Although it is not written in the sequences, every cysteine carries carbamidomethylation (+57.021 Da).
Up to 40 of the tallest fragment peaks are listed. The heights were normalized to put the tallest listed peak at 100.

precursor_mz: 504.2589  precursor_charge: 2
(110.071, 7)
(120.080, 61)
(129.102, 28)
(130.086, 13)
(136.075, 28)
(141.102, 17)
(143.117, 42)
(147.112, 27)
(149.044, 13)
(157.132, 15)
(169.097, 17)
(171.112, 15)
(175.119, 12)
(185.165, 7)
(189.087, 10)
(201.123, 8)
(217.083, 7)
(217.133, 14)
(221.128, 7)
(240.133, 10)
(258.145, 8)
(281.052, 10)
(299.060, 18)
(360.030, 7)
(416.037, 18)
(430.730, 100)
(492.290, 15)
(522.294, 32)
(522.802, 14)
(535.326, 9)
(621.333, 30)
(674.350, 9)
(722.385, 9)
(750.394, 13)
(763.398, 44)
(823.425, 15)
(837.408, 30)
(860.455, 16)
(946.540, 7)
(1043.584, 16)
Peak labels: 175.12 = y_1; 492.29 = y_4; 621.33 = y_5; 837.41 = y_7; 171.11 = b_2; 258.15 = b_3; 240.13 = b_3-H2O; 143.12 = a_2; 120.08 = Imm-F
Putative IDs: {"GLSEEGLFR": 0.75}

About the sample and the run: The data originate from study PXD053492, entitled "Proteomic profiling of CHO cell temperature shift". The biological material was derived from Cricetulus griseus. Experimental condition: strain: CHO-K1 (monoclonal antibody producing); material: cells; medium: SFM-II; treatment: temperature shift to 31 °C. Proteins were proteolysed with trypsin. The fragmentation method was HCD, and the measurements were made on Orbitrap Eclipse.